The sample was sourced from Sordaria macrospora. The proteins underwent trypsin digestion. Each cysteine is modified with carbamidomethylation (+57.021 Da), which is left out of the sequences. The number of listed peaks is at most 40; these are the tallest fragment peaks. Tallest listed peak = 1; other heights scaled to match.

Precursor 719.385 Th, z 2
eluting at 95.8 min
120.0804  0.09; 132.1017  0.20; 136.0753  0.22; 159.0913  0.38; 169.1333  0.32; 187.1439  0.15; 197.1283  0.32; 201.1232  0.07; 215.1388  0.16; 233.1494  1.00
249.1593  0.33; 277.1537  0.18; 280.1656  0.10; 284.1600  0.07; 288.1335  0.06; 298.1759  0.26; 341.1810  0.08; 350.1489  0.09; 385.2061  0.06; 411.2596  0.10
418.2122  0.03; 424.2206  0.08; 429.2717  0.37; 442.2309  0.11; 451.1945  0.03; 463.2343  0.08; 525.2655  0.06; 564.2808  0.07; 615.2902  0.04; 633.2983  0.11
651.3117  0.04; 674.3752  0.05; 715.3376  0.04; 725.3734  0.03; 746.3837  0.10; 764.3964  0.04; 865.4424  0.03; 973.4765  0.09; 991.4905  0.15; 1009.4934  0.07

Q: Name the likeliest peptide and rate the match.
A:
#1 IYWTSLTGSPVTL (0.99)

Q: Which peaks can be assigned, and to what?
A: 132.1017: y1, 233.1494: y2, 429.2717: y4, 674.3752: y7, 277.1537: b2, 463.2343: b3, 564.2808: b4, 651.3117: b5, 764.3964: b6, 865.4424: b7, 1009.4934: b9, 215.1388: y2-H2O, 411.2596: y4-H2O, 633.2983: b5-H2O, 746.3837: b6-H2O, 991.4905: b9-H2O, 249.1593: a2, 169.1333: internal-PV-CO, 197.1283: internal-PV, 201.1232: internal-SL, 280.1656: internal-PVT-H2O, 284.1600: internal-SPV, 288.1335: internal-WT, 298.1759: internal-PVT, 341.1810: internal-GSPV, 350.1489: internal-YW, 385.2061: internal-SPVT, 451.1945: internal-YWT, 136.0753: imm(Y), 159.0913: imm(W)

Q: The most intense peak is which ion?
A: m/z 233.1494 is assigned as y2, that is, the last 2 residues (TL), charge 1+.